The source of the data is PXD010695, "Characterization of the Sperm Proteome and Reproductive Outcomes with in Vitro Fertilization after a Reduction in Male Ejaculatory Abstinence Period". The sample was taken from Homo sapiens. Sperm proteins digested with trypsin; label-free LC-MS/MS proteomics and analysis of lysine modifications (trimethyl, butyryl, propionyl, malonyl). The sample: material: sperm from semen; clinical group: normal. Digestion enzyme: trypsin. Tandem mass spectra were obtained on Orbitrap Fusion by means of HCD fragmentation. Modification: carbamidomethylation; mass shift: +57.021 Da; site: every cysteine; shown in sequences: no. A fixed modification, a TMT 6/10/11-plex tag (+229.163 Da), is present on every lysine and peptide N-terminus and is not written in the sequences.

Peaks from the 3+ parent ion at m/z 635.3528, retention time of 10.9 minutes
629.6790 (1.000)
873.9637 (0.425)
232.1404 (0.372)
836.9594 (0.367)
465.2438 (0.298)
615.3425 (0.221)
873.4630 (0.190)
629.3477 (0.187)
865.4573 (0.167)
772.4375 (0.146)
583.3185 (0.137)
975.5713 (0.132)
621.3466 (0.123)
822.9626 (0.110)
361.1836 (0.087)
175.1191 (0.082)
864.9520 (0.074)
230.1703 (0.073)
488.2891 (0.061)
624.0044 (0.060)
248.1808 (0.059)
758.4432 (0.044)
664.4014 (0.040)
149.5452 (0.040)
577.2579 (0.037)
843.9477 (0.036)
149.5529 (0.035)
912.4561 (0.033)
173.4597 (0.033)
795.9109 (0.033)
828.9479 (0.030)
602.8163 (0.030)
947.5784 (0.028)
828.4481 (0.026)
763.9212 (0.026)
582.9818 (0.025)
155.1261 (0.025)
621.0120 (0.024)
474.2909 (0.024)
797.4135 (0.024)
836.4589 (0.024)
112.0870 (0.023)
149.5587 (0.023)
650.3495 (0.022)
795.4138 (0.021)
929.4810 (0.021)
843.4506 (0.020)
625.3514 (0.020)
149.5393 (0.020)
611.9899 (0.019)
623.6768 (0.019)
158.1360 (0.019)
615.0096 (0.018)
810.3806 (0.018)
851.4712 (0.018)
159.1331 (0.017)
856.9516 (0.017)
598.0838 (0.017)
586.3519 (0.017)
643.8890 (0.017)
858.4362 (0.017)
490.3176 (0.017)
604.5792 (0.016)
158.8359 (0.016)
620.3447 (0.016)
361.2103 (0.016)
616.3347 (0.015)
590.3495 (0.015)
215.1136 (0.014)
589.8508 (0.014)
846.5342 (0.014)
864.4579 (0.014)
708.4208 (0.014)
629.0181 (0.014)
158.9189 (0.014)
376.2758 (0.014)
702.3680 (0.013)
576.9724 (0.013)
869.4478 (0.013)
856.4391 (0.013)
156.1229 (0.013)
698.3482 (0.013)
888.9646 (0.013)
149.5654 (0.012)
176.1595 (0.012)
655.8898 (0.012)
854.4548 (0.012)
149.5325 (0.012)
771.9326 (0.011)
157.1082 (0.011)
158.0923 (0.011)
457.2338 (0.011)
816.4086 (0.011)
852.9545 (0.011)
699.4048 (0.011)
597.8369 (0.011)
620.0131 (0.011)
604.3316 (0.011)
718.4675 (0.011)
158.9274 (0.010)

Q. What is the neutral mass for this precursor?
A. 1903.037 Da [(m/z − 1.00728) × 3].

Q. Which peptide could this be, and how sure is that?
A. MKQEPVRSEEGR
Confidence: 0.99

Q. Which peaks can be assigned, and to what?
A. 175.1191 -> y1 | 232.1404 -> y2 | 361.1836 -> y3 | 577.2579 -> y5 | 929.4810 -> y8 | 465.2438 -> y8++ | 361.2103 -> b1 | 718.4675 -> b2 | 846.5342 -> b3 | 975.5713 -> b4 | 488.2891 -> b4++ | 586.3519 -> b6++ | 664.4014 -> b7++ | 772.4375 -> b9++ | 836.9594 -> b10++ | 157.1082 -> y1-H2O | 158.0923 -> y1-NH3 | 215.1136 -> y2-NH3 | 912.4561 -> y8-NH3 | 655.8898 -> b7-NH3++ | 699.4048 -> b8-NH3++ | 763.9212 -> b9-NH3++ | 828.4481 -> b10-NH3++ | 856.9516 -> b11-NH3++ | 947.5784 -> a4 | 629.3477 -> parent-H2O+++ | 629.6790 -> parent-NH3+++ | 698.3482 -> internal PVRSEE | 112.0870 -> Imm-R-NH3 | 230.1703 -> whole tag | 828.9479 -> b10-NH3++ iso1

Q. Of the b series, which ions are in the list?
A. b1, b2, b3, b4, b6, b7, b9 and b10.